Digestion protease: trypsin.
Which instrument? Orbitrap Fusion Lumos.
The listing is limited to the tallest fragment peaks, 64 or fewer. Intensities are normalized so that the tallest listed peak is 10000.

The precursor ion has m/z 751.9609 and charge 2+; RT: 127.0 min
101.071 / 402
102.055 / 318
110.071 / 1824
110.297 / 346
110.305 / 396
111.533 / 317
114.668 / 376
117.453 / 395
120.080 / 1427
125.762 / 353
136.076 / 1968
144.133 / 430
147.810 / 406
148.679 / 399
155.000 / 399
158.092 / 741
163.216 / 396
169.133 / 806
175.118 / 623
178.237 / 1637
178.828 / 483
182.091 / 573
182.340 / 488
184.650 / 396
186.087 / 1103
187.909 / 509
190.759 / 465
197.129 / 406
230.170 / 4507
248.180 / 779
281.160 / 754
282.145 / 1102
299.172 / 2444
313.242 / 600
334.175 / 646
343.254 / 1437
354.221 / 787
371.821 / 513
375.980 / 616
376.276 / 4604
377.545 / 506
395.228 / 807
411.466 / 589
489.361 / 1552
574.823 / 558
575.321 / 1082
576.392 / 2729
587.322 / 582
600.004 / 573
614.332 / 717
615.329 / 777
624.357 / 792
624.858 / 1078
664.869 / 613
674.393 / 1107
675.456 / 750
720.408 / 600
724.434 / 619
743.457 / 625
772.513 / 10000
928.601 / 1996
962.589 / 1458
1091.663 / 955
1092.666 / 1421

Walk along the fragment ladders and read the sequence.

The precursor appears at m/z 751.9609 with charge 2+; its neutral mass is 1501.907 Da.

Take water plus a proton (19.018) as the start and read the y series from the C-terminus:
y1 376.276: +357.258 = K(+229.16)
y2 489.361: +113.085 = L/I
y3 576.392: +87.031 = S
y4 675.456: +99.064 = V
y5 772.513: +97.057 = P
y? 928.601: +156.088 = a gap (could be R, or G + V, in either order)
y? 1091.663: +163.062 = Y
Remaining mass between the last y ion and MH+: 411.25 = unidentified residues

Series: b; read from: N-terminus; start: a proton (1.007):
b2 186.087: +185.080 = a gap (could be A + N, or G + Q, in either order)
b3 299.172: +113.085 = L/I
b5 575.321: +276.149 = a gap (could be L/I + Y, in either order)

The complement of y 1091.663 lies 113.09 from b 299.172: L/I

Reading, N- to C-terminus: {185.080}LLY{156.088}PVSLK[+229.1629] (unresolved stretches are given as masses). L = Leu or Ile.

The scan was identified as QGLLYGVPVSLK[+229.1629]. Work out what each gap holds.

185.080 Da is QG, whose residues add up to 185.080.
156.088 Da is GV, whose residues add up to 156.090.
The whole peptide comes to 1501.907 Da, against 1501.907 measured.

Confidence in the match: 99%
Fragment annotation: 376.276 y1 | 489.361 y2 | 576.392 y3 | 675.456 y4 | 772.513 y5 | 928.601 y7 | 1091.663 y8 | 186.087 b2 | 299.172 b3 | 575.321 b5 | 281.160 b3-H2O | 282.145 b3-NH3 | 395.228 b4-NH3 | 614.332 b6-H2O | 101.071 a1 | 158.092 a2 | 743.457 precursor-NH3^2 | 169.133 internal-VP-CO | 197.129 internal-VP | 334.175 internal-LYG | 136.076 immonium Y | 230.170 tag ion